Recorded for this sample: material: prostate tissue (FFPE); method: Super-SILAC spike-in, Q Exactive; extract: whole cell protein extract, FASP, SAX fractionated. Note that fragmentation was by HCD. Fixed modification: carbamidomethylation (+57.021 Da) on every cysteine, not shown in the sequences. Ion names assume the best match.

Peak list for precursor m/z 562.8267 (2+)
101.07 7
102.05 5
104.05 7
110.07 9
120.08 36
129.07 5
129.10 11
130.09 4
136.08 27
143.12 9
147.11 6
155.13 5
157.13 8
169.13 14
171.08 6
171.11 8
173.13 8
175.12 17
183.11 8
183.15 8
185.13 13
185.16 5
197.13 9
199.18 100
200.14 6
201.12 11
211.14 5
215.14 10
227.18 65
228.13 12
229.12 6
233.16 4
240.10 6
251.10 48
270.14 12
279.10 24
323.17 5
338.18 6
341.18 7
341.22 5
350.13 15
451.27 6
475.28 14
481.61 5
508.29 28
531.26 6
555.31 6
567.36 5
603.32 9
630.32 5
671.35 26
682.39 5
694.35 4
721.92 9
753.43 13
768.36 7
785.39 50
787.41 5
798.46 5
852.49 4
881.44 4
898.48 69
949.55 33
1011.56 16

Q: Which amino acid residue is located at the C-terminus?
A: Arginine, written R.

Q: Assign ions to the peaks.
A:
199.18,a2
898.48,y7
227.18,b2
785.39,y6
508.29,y4
136.08,imm. Y
671.35,y5
175.12,y1
1011.56,y8
228.13,int LN
143.12,int GL-CO
171.11,int GL
768.36,y6-NH3
200.14,int LN-CO
451.27,y3
338.18,y2
341.22,int LLN

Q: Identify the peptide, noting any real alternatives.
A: LLLNYGLYR
Chance of being right: 99%

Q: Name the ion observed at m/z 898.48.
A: m/z 898.48 is y7: the last 7 residues (LNYGLYR), charge 1+.

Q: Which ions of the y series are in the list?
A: y1, y2, y3, y4, y5, y6, y7 and y8.